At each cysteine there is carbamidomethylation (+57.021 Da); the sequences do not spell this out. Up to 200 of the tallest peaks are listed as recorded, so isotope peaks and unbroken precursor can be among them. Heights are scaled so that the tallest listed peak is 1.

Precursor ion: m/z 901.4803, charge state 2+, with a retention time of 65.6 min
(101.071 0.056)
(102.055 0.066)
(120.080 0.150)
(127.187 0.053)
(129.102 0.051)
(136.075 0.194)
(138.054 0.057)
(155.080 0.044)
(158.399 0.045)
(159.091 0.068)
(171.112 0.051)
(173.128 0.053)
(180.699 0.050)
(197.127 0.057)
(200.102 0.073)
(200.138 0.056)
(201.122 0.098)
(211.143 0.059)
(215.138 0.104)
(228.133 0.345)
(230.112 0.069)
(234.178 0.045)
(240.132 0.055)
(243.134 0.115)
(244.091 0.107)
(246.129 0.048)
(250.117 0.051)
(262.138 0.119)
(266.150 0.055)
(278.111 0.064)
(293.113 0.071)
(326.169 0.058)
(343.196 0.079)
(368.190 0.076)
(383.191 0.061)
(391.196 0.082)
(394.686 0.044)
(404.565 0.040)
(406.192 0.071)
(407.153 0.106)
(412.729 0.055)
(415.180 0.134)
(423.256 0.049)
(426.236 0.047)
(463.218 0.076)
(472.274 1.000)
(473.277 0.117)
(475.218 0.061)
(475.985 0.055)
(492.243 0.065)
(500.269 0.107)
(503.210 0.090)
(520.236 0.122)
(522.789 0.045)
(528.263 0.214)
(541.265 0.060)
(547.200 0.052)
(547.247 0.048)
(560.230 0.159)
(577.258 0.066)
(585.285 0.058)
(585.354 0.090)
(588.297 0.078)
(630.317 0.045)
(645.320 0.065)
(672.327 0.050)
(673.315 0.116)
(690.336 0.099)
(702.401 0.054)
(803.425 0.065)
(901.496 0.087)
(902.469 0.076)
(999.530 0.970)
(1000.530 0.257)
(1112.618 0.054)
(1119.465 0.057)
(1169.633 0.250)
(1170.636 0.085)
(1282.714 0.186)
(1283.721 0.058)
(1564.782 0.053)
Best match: LNYELGIPTSEIPLDK (confident)
Chemical formula: C82H132N18O27; Theoretical neutral mass: 1800.9509 Da; Precursor mass error: -2.7 ppm; Explained intensity: 68%; Bond coverage: 9 of 15; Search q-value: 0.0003; From protein: isopentenyl-diphosphate Delta-isomerase (LOC116302803, A0A6P8IMK7); Position in protein: 144-159; Measured neutral mass: 1800.946 Da
Fragment matches: imm E = 102.055; y1-H2O = 129.102; imm Y = 136.075; internal LG = 171.112; a2 = 200.138; internal IP = 211.143; internal EL-CO = 215.138; b2 = 228.133; internal EL = 243.134; internal NY-CO = 250.117; y2 = 262.138; internal NY = 278.111; internal YE = 293.113; internal PLD = 326.169; b3 = 391.196; internal YEL = 406.192; internal NYE = 407.153; internal PTSE = 415.180; internal YELG = 463.218; y4 = 472.274; y4 M+1 = 473.277; a4 = 492.243; y9^2+ = 500.269; b4-NH3 = 503.210; b4 = 520.236; internal PTSEI = 528.263; y5 = 585.354; b6-H2O = 672.327; b6-NH3 = 673.315; b6 = 690.336; b7 = 803.425; y9 = 999.530; y9 M+1 = 1000.530; y10 = 1112.618; y11 = 1169.633; y11 M+1 = 1170.636; y12 = 1282.714; y12 M+1 = 1283.721

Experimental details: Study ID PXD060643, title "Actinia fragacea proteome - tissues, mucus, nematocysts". The biological source of the sample is Actinia fragacea. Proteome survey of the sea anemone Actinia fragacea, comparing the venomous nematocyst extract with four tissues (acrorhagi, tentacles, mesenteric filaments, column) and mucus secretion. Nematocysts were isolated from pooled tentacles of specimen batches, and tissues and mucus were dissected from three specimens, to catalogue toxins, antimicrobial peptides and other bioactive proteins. Recorded for this sample: extract: SDT buffer protein extract, trypsin digest. Digested with trypsin. Instrument: Q Exactive HF.